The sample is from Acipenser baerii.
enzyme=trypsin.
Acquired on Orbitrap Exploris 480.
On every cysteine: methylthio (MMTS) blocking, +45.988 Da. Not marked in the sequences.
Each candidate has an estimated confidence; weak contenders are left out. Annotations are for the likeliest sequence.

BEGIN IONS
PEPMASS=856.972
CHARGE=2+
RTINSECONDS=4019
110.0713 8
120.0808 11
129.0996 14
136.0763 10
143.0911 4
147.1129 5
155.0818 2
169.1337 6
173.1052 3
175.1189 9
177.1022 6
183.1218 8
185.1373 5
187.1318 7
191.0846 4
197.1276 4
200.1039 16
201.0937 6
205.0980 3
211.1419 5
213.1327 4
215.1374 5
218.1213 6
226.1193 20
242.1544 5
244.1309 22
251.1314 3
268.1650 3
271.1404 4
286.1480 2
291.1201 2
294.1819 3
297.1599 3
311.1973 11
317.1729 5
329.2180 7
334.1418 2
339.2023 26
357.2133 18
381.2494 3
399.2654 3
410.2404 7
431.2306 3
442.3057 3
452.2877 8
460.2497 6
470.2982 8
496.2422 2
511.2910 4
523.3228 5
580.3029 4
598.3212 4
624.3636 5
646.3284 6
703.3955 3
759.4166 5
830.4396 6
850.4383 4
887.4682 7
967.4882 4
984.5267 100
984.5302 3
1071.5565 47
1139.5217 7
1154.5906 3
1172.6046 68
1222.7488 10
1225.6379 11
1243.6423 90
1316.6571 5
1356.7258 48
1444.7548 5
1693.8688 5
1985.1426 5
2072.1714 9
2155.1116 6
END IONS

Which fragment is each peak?
155.0818 [int. PG] | 175.1189 [y1] | 197.1276 [int. TI-H2O] | 215.1374 [int. TI] | 226.1193 [b3-H2O] | 244.1309 [b3] | 329.2180 [a4] | 339.2023 [b4-H2O] | 357.2133 [b4] | 442.3057 [a5] | 452.2877 [b5-H2O] | 460.2497 [y4] | 470.2982 [b5] | 523.3228 [b6-H2O] | 624.3636 [b7-H2O] | 646.3284 [y5] | 759.4166 [y6] | 887.4682 [y8] | 967.4882 [y9-NH3] | 984.5267 [y9] | 1071.5565 [y10] | 1154.5906 [y11-H2O] | 1172.6046 [y11] | 1225.6379 [y12-H2O] | 1243.6423 [y12] | 1356.7258 [y13]

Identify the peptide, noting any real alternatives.
AATIIATSPGALWGLDR, confident

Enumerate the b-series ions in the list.
b3, b4 and b5.

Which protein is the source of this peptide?
cAMP-dependent protein kinase type II-beta regulatory subunit-like isoform X1 (Prkar2b, A0AAD8DC87, Acipenser oxyrinchus), residues 221 to 237.